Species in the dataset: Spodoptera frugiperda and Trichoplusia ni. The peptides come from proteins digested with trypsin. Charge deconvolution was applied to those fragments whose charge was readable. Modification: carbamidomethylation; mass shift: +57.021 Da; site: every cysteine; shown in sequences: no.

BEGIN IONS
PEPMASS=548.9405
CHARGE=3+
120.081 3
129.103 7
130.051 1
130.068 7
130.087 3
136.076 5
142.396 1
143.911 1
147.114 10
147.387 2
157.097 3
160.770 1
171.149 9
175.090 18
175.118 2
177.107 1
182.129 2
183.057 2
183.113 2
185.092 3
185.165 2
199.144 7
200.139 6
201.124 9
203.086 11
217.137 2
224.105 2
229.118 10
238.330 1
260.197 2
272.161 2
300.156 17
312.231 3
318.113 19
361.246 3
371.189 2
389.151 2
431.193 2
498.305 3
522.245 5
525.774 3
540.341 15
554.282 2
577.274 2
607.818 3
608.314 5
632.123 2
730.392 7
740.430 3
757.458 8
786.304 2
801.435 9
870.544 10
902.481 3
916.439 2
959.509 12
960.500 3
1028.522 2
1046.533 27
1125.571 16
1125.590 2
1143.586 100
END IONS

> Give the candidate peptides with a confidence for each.
  MADLAPSGTATMHTIK [99%]

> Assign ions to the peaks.
129.103,y1-H2O
130.087,y1-NH3
147.114,y1
157.097,PS-CO internal
175.090,a2
185.092,PS internal
201.124,DL-CO internal
203.086,b2
229.118,DL internal
260.197,y2
300.156,ADL internal
318.113,b3
361.246,y3
431.193,b4
498.305,y4
607.818,y12(2+)
730.392,y6
801.435,y7
902.481,y8
959.509,y9
1028.522,y10-H2O
1046.533,y10
1125.571,y11-H2O
1143.586,y11